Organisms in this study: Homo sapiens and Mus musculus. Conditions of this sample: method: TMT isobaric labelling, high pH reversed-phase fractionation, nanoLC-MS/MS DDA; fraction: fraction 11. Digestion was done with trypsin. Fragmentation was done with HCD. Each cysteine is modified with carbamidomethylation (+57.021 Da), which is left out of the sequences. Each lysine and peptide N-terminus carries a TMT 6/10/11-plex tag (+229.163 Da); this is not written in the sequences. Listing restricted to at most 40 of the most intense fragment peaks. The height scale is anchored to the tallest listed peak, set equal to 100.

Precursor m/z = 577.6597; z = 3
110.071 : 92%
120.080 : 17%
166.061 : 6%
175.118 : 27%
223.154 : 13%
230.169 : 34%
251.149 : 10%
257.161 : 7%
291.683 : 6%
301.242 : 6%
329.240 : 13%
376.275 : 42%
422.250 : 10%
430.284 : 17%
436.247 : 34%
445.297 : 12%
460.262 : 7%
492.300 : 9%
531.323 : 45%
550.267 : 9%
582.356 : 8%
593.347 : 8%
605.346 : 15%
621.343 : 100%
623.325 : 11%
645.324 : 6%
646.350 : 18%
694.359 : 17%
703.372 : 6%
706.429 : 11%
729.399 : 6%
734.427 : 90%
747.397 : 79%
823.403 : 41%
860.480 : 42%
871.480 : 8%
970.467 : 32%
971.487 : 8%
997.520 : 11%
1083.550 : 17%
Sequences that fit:
#1 VYEIHITDASVVR 99%
Modifications: only the fixed ones; Chemical formula: C75[13C]4H128N19[15N]O23; Mass error: +0.4 ppm; Matched intensity: 69%; Bonds covered: 10 of 12; From protein: WD repeat-containing protein 70 (Wdr70, Q3TWF6); Organism: Mus musculus; Residues the ladder does not order: A9-V11
Fragment matches:
175.118: y1
531.323: y5
646.350: y6
747.397: y7
860.480: y8
329.240: b1
492.300: b2
621.343: b3
734.427: b4
871.480: b5
436.247: b5 2+
729.399: b11 2+
257.161: y2-NH3
301.242: a1
593.347: a3
706.429: a4
223.154: IH-CO internal
251.149: IH internal
110.071: immonium H
230.169: intact tag